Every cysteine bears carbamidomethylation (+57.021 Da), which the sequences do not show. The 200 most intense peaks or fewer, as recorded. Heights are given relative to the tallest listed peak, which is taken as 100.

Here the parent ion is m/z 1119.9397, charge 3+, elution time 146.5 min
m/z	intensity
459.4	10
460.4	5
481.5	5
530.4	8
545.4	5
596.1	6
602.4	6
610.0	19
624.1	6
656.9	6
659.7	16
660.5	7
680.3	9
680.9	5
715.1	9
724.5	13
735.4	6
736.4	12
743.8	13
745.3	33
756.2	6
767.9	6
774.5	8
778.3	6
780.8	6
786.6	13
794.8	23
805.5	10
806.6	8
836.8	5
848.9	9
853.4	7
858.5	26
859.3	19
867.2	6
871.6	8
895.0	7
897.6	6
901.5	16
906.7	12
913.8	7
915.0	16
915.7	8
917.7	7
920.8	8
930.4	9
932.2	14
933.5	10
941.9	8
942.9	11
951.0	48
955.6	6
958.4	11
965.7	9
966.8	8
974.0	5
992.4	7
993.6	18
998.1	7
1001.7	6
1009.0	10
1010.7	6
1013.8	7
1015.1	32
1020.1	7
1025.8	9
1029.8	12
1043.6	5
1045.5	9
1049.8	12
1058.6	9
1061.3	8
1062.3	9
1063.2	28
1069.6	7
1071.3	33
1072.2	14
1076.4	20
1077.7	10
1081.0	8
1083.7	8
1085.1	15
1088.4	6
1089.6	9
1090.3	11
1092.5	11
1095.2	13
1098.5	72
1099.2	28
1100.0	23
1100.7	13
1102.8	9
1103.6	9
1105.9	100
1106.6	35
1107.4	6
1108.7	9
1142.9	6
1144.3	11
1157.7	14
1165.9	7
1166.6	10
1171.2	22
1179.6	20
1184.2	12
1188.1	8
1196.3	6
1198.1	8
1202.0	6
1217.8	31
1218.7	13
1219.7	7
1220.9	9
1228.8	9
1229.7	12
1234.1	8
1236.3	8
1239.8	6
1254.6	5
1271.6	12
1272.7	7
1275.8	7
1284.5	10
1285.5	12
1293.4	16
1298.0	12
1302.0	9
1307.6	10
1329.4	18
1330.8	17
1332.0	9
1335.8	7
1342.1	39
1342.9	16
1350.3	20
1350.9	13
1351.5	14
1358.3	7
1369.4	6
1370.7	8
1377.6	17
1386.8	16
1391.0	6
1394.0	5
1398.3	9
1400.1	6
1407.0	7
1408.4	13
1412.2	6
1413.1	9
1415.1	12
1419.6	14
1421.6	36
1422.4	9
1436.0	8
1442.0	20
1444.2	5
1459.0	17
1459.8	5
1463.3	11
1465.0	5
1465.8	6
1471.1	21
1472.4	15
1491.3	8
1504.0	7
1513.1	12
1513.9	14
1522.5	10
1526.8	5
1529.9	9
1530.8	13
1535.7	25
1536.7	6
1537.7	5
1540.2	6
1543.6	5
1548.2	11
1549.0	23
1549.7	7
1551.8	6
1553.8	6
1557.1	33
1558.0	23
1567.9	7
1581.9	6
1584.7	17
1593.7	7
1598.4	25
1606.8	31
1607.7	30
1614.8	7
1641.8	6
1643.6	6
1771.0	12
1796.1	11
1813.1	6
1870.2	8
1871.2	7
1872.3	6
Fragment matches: 774.5 y8, 1217.8 y12, 1330.8 y13 +L, 1459.0 y14 +Q, 1529.9 y15 +A, 1771.0 y17 +QL, 1342.1 y25(2+), 459.4 b7(2+), 745.3 b12(2+), 858.5 b14(2+) +VQ, 915.0 b15(2+) +L, 951.0 b16(2+) +A, 1071.3 b18(2+) +QL, 1228.8 b21(2+) +SEV, 1350.3 b23(2+) +QD, 1421.6 b25(2+) +AA, 1471.1 b26(2+) +V, 1557.1 b28(2+) +TA, 1606.8 b29(2+) +V, 1105.9 b19-H2O(2+), 1218.7 y12 iso1
Interpretation: (carb)-VRGYRIELSEIEVQLAQLSEVQDAAVTAVK - favoured

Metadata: Sample origin: Bacillus subtilis subsp. subtilis str. 168. The enzyme used for digestion was trypsin. Ions fragmented via CID. Fragment tolerance: 0.5 m/z.